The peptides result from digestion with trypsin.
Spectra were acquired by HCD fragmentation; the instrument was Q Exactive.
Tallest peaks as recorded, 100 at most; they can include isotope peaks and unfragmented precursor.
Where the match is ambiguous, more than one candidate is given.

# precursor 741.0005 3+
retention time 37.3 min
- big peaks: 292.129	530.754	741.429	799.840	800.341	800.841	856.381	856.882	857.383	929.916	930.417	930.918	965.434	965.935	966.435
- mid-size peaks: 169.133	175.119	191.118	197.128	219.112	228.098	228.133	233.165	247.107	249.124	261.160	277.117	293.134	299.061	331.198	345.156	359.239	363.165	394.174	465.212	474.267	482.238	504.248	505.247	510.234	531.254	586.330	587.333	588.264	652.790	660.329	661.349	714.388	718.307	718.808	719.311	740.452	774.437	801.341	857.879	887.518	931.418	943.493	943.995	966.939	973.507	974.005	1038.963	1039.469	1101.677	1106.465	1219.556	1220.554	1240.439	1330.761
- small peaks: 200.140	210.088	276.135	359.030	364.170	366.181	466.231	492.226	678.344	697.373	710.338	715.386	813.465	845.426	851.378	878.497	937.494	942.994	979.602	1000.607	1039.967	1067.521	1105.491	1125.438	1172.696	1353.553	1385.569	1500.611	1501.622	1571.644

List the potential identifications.
SGFAFIYMEDERDADDAIR
Posterior probability: 0.99

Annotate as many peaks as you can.
y1 175.119 | y3 359.239 | y4 474.267 | y6 660.329 | y8^2 466.231 | y9^2 530.754 | y10^2 588.264 | y11^2 652.790 | y12^2 718.307 | y13^2 799.840 | y14^2 856.381 | y15^2 929.916 | y16^2 965.434 | y17^2 1038.963 | b3 292.129 | b4 363.165 | b5 510.234 | b4-18 345.156 | b5-18 492.226 | a5 482.238 | int FA-28 191.118 | int FA 219.112 | int FI-28 233.165 | int FI 261.160 | int GFA 276.135 | int FAF 366.181 | b3 13C 293.134 | b4 13C 364.170 | y9^2 13C 531.254 | y12^2 13C 718.808 | y12^2 13C2 719.311 | y13^2 13C 800.341 | y13^2 13C2 800.841 | y13^2 13C3 801.341 | y14^2 13C 856.882 | y14^2 13C2 857.383 | y14^2 13C3 857.879 | y15^2 13C 930.417 | y15^2 13C2 930.918 | y15^2 13C3 931.418 | y16^2 13C 965.935 | y16^2 13C2 966.435 | y16^2 13C3 966.939 | y17^2 13C 1039.469 | y17^2 13C2 1039.967
Probable co-eluting peptide: FENTSEALSAATLLIDSKPSK (3+), giving b2 277.117 | y3 331.198 | y6 661.349 | y7 774.437 | y8 887.518 | y9 1000.607 | y13 1330.761